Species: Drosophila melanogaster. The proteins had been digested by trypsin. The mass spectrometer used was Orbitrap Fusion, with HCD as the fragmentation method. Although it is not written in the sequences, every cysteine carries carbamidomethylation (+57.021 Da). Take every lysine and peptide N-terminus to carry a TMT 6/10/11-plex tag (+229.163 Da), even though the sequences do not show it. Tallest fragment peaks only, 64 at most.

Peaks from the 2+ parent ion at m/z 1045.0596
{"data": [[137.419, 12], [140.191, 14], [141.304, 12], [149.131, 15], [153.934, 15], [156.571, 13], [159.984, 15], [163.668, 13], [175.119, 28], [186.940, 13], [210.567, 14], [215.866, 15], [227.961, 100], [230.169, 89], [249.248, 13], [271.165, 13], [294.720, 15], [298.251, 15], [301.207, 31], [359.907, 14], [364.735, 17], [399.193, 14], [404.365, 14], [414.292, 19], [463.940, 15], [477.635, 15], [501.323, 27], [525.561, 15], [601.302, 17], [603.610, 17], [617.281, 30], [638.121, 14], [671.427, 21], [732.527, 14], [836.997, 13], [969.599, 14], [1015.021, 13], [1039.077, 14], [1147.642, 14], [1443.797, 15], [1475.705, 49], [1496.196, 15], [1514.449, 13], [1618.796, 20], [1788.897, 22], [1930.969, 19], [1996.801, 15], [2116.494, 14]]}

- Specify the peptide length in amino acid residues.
  17 residues.

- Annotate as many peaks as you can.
  y1 +R (175.119), y5 (617.281), y13 (1475.705), y16 +LSI (1788.897), b1 +A (301.207), b2 +L (414.292), b3 +S (501.323), b5 +IG (671.427), b8 +GIQ (969.599), tag ion (230.169)

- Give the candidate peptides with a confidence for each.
  ALSIGGIQFQVEGPCQR
Reliability: 0.99
Next best: none